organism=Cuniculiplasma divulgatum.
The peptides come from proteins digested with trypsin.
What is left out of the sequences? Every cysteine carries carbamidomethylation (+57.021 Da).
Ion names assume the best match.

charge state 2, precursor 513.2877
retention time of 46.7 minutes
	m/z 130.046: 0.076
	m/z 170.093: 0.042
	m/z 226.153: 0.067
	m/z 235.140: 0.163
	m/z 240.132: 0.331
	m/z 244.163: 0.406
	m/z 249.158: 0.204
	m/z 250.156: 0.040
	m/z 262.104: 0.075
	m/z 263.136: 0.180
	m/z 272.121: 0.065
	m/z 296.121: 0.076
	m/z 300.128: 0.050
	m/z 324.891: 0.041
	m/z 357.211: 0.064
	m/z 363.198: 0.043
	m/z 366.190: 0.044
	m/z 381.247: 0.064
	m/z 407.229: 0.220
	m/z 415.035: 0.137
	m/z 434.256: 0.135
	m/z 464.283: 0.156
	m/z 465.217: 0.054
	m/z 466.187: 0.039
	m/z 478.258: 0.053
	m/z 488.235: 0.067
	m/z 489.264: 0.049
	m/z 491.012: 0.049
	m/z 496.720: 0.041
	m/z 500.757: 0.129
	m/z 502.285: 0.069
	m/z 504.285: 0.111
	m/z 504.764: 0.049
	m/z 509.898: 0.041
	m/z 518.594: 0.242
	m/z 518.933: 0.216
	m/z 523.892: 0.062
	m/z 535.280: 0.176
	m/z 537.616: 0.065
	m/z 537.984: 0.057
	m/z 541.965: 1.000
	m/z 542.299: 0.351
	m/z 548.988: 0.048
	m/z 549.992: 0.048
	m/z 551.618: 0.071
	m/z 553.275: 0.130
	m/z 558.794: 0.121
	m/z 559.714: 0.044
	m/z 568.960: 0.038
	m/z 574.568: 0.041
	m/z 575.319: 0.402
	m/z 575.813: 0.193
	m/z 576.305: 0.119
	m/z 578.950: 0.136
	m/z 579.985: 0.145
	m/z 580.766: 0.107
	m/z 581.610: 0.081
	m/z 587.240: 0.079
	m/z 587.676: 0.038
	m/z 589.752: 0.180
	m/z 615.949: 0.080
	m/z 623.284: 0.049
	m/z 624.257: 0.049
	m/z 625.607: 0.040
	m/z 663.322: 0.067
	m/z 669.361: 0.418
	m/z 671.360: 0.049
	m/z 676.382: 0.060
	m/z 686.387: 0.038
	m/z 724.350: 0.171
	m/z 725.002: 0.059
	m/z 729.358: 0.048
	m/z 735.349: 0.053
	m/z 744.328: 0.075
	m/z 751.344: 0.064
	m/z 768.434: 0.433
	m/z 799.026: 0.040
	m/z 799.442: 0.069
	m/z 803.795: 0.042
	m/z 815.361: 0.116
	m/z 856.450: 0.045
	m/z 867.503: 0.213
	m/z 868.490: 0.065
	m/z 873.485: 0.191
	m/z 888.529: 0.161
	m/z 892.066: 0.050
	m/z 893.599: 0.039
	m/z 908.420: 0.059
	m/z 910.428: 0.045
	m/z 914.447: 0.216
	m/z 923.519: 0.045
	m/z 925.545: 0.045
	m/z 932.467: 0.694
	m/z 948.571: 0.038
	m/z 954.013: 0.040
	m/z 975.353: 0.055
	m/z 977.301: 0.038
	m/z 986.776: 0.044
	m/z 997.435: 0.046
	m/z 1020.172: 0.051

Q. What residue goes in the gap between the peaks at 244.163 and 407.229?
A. The separation is 163.066, consistent with tyrosine (Y) at residue mass 163.063.

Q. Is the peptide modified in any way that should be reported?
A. No, nothing to report.

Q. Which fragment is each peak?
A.
244.16 → y2 +PK
407.23 → y3 +Y
669.36 → y5 +YV
768.43 → y6 +V
867.50 → y7 +V
434.26 → y7^2+
357.21 → b4
226.15 → y2-H2O
489.26 → y4-NH3
240.13 → b3-H2O
504.29 → precursor-H2O^2+
504.76 → precursor-NH3^2+

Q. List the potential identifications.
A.
- GTVVYVYPK	confident, 99%

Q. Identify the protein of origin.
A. thioredoxin-dependent peroxiredoxin (CSP5_0227, A0A1N5SHD2), residues 123 to 131; it is shared, with other genes numbering 1.

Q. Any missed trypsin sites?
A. It has none.

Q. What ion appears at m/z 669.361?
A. Identity of m/z 669.361: y5 - the last 5 residues (YVYPK), charge 1+.